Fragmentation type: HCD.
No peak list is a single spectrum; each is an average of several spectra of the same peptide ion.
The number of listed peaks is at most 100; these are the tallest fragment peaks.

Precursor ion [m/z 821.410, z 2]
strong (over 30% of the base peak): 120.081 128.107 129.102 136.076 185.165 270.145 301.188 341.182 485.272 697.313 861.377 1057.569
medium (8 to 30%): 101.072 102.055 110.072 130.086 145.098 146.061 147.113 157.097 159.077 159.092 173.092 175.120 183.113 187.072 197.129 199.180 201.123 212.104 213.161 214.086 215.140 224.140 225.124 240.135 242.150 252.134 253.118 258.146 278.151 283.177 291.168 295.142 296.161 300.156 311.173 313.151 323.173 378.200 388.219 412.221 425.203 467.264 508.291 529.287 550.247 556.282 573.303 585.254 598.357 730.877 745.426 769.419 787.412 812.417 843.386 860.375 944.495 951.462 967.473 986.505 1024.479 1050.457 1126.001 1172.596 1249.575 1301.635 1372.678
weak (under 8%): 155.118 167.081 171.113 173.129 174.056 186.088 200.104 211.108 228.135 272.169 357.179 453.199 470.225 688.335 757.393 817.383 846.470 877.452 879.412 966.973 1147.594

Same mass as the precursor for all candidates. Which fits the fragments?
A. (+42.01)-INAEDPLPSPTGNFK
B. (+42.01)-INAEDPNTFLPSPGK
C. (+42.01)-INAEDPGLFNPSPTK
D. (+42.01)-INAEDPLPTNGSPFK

(B)

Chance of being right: 99%
Assignments: {"y1": 147.11, "y3": 301.19, "y4": 388.22, "y5": 485.27, "y6": 598.36, "y7": 745.43, "y8": 846.47, "y10": 1057.57, "y10²⁺": 529.29, "y11": 1172.60, "y12": 1301.64, "y13": 1372.68, "b2": 270.15, "b3": 341.18, "b4": 470.23, "b5": 585.25, "y1-H2O": 129.10, "y1-NH3": 130.09, "y3-H2O": 283.18, "y5-H2O": 467.26, "b2-H2O": 252.13, "b2-NH3": 253.12, "b3-H2O": 323.17, "b4-NH3": 453.20, "a1": 128.11, "a2": 242.15, "int. NA": 186.09, "int. PN": 212.10, "int. PNT-H2O": 295.14, "int. PNT": 313.15, "int. PNTFL": 573.30, "immonium E": 102.06, "immonium F": 120.08}